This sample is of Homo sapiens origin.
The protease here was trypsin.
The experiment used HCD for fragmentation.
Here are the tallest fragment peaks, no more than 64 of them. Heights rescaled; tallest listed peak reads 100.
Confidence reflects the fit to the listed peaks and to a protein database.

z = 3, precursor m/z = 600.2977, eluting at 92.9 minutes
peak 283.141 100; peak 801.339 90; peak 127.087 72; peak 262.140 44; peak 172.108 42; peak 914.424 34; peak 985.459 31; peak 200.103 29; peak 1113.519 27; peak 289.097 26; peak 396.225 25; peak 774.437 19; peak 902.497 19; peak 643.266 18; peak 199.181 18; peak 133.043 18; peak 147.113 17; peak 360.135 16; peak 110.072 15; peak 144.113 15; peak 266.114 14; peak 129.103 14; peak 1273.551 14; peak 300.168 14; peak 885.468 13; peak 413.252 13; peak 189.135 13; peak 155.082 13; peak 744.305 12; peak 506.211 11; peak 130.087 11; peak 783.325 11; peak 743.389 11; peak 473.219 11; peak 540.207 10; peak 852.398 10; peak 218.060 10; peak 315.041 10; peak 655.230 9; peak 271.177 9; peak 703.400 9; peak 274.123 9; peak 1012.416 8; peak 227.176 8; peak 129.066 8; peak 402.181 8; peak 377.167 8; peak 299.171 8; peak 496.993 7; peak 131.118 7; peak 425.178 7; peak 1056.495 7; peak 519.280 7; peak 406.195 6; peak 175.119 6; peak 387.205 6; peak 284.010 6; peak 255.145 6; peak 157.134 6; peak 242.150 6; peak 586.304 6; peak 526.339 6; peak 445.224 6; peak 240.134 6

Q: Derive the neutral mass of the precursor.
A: The calculation (m/z − 1.00728) × 3 returns 1797.871 Da.

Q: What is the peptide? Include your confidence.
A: (carb)-KQLLC(cam)GAAIGTHEDDK
Probability correct: 99%

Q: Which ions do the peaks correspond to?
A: 147.113 is y(1), 262.140 is y(2), 377.167 is y(3), 506.211 is y(4), 643.266 is y(5), 801.339 is y(7), 914.424 is y(8), 985.459 is y(9), 1056.495 is y(10), 1113.519 is y(11), 1273.551 is y(12), 172.108 is b(1), 300.168 is b(2), 413.252 is b(3), 526.339 is b(4), 743.389 is b(6), 885.468 is b(8), 129.103 is y(1)-H2O, 130.087 is y(1)-NH3, 783.325 is y(7)-H2O, 283.141 is b(2)-NH3, 396.225 is b(3)-NH3, 519.280 is b(10)-H2O++, 144.113 is a(1), 129.066 is internal GA, 199.181 is internal LL-CO, 200.103 is internal GAA, 218.060 is internal C(cam)G, 227.176 is internal LL, 242.150 is internal QL, 274.123 is internal LC(cam), 289.097 is internal C(cam)GA, 360.135 is internal C(cam)GAA, 387.205 is internal LLC(cam), 402.181 is internal LC(cam)GA, 425.178 is internal GTHE, 110.072 is immonium H, 133.043 is immonium C(cam)

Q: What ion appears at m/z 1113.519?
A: m/z 1113.519, ion y(11), the last 11 residues (GAAIGTHEDDK), charge 1+.

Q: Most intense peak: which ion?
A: You are looking at b(2)-NH3 at m/z 283.141, which corresponds to the first 2 residues (KQ), charge 1+ after loss of ammonia.

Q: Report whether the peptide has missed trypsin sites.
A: 1 (after K1).